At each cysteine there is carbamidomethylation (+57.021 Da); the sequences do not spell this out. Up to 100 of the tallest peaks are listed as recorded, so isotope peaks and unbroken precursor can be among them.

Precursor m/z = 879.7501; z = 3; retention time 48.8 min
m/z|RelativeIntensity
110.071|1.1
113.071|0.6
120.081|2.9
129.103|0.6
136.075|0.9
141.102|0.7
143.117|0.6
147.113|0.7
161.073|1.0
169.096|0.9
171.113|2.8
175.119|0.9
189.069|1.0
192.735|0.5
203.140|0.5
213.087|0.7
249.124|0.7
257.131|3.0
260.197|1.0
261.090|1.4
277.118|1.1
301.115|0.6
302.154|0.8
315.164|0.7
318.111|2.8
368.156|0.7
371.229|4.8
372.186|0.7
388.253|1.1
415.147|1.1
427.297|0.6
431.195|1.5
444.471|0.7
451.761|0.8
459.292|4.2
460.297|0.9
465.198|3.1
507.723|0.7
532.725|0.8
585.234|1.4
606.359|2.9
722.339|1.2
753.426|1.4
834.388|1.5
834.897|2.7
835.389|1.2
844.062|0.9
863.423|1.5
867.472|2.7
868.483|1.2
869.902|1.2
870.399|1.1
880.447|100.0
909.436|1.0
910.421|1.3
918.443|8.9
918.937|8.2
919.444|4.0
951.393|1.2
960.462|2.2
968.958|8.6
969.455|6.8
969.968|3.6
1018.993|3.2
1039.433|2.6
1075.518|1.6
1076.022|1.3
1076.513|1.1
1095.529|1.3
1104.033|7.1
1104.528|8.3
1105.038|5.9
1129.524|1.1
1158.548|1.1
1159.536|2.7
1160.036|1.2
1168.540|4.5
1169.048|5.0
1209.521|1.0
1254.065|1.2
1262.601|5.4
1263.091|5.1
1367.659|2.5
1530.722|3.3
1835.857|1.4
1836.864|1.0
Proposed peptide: IGMEGNVTPAHYDEQQNFFAQIK, 99%
Modified residues: none
Formula: C117H173N31O37S
Calculated mass: 2636.2329 Da
Error: -1.7 ppm
Matched intensity: 48%
Bond coverage: 17 of 22
From protein: Hypoxia-inducible factor 1-alpha inhibitor (HIF1AN, Q9NWT6)
Position in protein: 189-211
Protein's organism: Homo sapiens
Interpreted peaks:
147.113,y1
260.197,y2
388.253,y3
459.292,y4
606.359,y5
753.426,y6
867.472,y7
1367.659,y11
1530.722,y12
834.388,y13 2+
869.902,y14 2+
1835.857,y15
918.443,y15 2+
968.958,y16 2+
1075.518,y18 2+
1104.033,y19 2+
1168.540,y20 2+
171.113,b2
302.154,b3
431.195,b4
129.103,y1-H2O
371.229,y3-NH3
909.436,y15-H2O 2+
960.462,y16-NH3 2+
1095.529,y19-NH3 2+
1159.536,y20-H2O 2+
1254.065,y22-NH3 2+
585.234,b6-NH3
143.117,a2
141.102,int(PA-CO)
161.073,int(GM-CO)
169.096,int(PA)
189.069,int(GM)
261.090,int(ME)
301.115,int(EGN)
315.164,int(NVT)
318.111,int(GME)
372.186,int(GNVT)
110.071,Imm-H
120.081,Imm-F
136.075,Imm-Y
460.297,y4 iso1
834.897,y13 2+ iso1
868.483,y7 iso1
870.399,y14 2+ iso1
918.937,y15 2+ iso1
919.444,y15 2+ iso2
969.455,y16 2+ iso1
1076.022,y18 2+ iso1
1104.528,y19 2+ iso1
1105.038,y19 2+ iso2
1160.036,y20-H2O 2+ iso1
1169.048,y20 2+ iso1
1836.864,y15 iso1

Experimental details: The sample was obtained from Homo sapiens. The experiment used HCD for fragmentation.